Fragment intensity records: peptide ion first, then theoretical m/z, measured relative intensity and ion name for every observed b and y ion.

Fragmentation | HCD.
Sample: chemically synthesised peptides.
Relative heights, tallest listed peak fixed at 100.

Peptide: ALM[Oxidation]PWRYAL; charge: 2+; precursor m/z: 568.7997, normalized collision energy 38
132.1019 6 y1
185.1284 22 b2
203.1390 2 y2
332.1638 4 b3
403.2214 3 y6++
522.3035 7 y4
708.3828 10 y5
771.3970 1 b6
805.4355 100 y6
952.4709 6 y7

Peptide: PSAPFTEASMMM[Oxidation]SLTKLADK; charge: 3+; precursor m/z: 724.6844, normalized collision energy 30
147.1128 28 y1
185.0921 39 b2
256.1292 39 b3
262.1397 10 y2
333.1768 13 y3
438.2635 4 y8++
446.2609 13 y4
500.2504 6 b5
511.7812 6 y9++
574.3559 9 y5
577.3014 8 y10++
642.8217 6 y11++
675.4036 15 y6
686.3376 9 y12++
721.8562 6 y13++
730.3406 7 b7
786.3775 11 y14++
875.5197 19 y8
888.4098 15 b9
910.4355 19 y16++
958.9620 100 y17++
994.4805 34 y18++
1022.5551 18 y9
1037.9965 34 y19++
1153.5956 12 y10
1371.6681 6 y12

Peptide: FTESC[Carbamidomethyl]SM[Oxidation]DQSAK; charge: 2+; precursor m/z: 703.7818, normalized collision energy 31
147.1128 19 y1
218.1499 8 y2
249.1234 53 b2
305.1819 27 y3
378.1660 8 b3
433.2405 15 y4
465.1980 8 b4
471.6864 14 y8++
515.2025 12 y9++
548.2675 23 y5
579.7237 8 y10++
630.2476 8 y11++
695.3029 39 y6
782.3349 47 y7
942.3655 41 y8
1029.3976 100 y9
1158.4402 66 y10
1259.4878 11 y11
1260.4507 6 b11